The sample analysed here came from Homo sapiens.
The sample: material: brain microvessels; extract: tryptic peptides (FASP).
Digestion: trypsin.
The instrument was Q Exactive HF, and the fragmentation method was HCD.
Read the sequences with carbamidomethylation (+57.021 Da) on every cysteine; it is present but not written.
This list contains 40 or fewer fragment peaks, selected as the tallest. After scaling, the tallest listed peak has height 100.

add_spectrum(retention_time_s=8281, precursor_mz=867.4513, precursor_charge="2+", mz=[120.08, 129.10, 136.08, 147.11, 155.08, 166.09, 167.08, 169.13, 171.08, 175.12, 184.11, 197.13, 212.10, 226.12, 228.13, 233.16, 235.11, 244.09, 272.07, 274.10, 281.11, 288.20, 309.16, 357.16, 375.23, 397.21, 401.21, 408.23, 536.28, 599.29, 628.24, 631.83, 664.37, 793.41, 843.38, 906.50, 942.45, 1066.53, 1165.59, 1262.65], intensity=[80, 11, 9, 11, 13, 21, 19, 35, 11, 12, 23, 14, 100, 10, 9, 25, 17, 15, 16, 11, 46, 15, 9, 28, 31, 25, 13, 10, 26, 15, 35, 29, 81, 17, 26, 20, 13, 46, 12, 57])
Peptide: IFPNPVCLEPGISYK
Confidence: confident, 99%
Mods: only the fixed ones
Formula: C81H124N18O22S
Calculated mass: 1732.8858 Da
Precursor mass error: +1.3 ppm
Explained intensity: 66%
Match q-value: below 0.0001
Organism: Homo sapiens
Peptide ends: one end was not made by the enzyme
Matched peaks:
120.08 imm. F
129.10 y1-18
136.08 imm. Y
147.11 y1
155.08 int. PG
169.13 int. PV-28
184.11 int. PN-28
197.13 int. PV
212.10 int. PN
233.16 a2
309.16 int. PNP
357.16 int. PVC
397.21 y3
408.23 int. PNPV
599.29 int. PVCLE
631.83 y11^2+
664.37 y6
793.41 y7
906.50 y8
1066.53 y9
1165.59 y10
1262.65 y11